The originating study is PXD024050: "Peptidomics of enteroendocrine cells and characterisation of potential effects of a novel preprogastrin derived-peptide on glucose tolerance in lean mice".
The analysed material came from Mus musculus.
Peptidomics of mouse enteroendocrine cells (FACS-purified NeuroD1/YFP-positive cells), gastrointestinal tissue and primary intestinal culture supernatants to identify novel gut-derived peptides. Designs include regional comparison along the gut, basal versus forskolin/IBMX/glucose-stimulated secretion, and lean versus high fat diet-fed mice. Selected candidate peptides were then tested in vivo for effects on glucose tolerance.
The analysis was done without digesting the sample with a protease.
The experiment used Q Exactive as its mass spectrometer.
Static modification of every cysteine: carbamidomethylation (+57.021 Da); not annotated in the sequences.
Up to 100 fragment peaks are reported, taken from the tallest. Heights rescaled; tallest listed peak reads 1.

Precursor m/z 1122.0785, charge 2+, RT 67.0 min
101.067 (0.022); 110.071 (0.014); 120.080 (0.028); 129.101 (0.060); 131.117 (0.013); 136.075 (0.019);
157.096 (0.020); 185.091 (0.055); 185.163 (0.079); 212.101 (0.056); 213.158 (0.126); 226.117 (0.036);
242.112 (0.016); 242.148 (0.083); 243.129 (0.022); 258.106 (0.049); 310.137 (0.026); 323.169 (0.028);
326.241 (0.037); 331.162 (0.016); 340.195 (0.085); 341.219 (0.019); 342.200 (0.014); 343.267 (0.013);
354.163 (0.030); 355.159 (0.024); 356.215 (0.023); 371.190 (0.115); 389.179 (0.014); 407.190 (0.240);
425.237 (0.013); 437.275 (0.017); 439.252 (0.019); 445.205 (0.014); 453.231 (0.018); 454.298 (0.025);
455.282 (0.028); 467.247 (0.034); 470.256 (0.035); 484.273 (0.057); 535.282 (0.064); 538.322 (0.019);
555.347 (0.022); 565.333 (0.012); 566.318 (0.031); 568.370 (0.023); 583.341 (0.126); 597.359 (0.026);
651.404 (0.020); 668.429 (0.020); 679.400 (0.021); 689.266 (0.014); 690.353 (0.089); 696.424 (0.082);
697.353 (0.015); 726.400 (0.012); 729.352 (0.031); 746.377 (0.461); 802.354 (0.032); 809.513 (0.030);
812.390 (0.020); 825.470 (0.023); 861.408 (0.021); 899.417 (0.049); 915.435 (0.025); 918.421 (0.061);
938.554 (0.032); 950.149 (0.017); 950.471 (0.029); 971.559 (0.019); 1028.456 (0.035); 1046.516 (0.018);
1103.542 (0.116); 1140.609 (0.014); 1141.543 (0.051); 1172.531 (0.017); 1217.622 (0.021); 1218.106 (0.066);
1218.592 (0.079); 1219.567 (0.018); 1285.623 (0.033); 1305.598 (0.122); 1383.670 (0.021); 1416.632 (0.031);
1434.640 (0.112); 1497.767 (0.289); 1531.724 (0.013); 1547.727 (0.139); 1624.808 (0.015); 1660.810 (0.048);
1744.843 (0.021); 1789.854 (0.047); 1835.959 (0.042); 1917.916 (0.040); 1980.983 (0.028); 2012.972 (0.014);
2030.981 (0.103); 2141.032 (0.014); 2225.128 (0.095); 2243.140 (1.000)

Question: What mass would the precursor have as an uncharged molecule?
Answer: Neutral mass = 2 × (m/z − 1.00728) = 2242.142 Da.

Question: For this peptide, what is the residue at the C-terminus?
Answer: That is phenylalanine (F).

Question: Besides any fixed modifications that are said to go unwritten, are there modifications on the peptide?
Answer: No, none to report.

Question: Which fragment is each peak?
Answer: y_3 +SGF at 310.137 | y_4 +P at 407.190 | y_5 +K at 535.282 | y_7 +PN at 746.377 | y_8 +D at 861.408 | y_9 +G at 918.421 | y_10 +K at 1046.516 | y_11 +G at 1103.542 | y_13 +SD at 1305.598 | y_14 +E at 1434.640 | y_15 +L at 1547.727 | y_16 +I at 1660.810 | y_17 +E at 1789.854 | y_18 +Q at 1917.916 | y_19 +L at 2030.981 | b_2 +LV at 213.158 | b_3 +L at 326.241 | b_4 +Q at 454.298 | b_5 +E at 583.341 | b_6 +I at 696.424 | b_7 +L at 809.513 | b_8 +E at 938.554 | b_10 +SD at 1140.609 | b_14 at 1497.767 | y_4-H2O at 389.179 | y_7-NH3 at 729.352 | y_14-H2O at 1416.632 | y_19-H2O at 2012.972 | b_4-NH3 at 437.275 | b_5-H2O at 565.333 | b_5-NH3 at 566.318 | b_6-NH3 at 679.400 | a_2 at 185.163 | a_5 at 555.347 | a_6 at 668.429 | prec at 2243.140 | internal PS-CO at 157.096 | internal PS at 185.091 | internal PN at 212.101 | internal PSG at 242.112 | internal LQ at 242.148 | internal QE at 258.106 | internal PNK at 340.195 | internal VLQ at 341.219 | internal EIL at 356.215 | internal LQE at 371.190 | internal VLQE at 470.256 | internal LQEI at 484.273 | imm(F) at 120.080

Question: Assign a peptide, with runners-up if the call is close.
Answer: LVLQEILESDGKGDPNKPSGF
Chance of being right: 0.99
Close rivals: none found

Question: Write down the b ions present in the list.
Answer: b2, b3, b4, b5, b6, b7, b8, b10 and b14.